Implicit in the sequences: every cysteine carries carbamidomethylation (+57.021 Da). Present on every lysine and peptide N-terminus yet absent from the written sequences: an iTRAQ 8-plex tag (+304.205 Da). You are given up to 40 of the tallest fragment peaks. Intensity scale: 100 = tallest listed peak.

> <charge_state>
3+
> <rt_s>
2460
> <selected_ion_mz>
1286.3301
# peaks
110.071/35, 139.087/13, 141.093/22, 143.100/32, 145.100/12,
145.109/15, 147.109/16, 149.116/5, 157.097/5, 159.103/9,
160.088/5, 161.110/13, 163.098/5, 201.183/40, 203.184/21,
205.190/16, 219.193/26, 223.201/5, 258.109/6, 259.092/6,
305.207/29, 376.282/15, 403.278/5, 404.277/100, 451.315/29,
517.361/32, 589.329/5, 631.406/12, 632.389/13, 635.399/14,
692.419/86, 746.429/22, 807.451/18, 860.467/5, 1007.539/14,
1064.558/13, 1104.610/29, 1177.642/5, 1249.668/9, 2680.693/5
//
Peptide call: VINDNFGLAEGLMTTVHSM(ox)TATQPTVDGPSK via the M+1 peak (tentative); VINDNFGLAEGLM(ox)TTVHSMTATQPTVDGPSK via the M+1 peak (doubtful)
The site of the modification is ambiguous.
Protein match: Glyceraldehyde-3-phosphate dehydrogenase (MAE_34890, B0JMM6) | Position in protein: 166-196
Assignments under the best match: 451.315 [y(1) +K], 635.399 [y(3) +PS], 692.419 [y(4) +G], 807.451 [y(5) +D], 1104.610 [y(8) +PTV], 404.277 [b(1) +V], 517.361 [b(2) +I], 631.406 [b(3) +N], 746.429 [b(4) +D], 860.467 [b(5) +N], 1007.539 [b(6) +F], 1064.558 [b(7) +G], 1177.642 [b(8) +L], 376.282 [a(1)], 258.109 [int. AEG], 110.071 [Imm-H]

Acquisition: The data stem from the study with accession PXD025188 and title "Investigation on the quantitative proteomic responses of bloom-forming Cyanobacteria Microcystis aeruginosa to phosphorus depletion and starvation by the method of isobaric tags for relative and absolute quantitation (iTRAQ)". Taxonomy: Microcystis aeruginosa. Sample details: strain: FACHB-905; material: cells; medium: BG-11 with varied phosphorus; time: 7 days; mixed conditions: phosphorus 5.4 mg/L (2 replicates), 0.054 mg/L (3 replicates), 0 mg/L (3 replicates); fraction: SCX fraction 6. The sample was digested using trypsin. The measurements used Q Exactive HF as the mass spectrometer and HCD for fragmentation.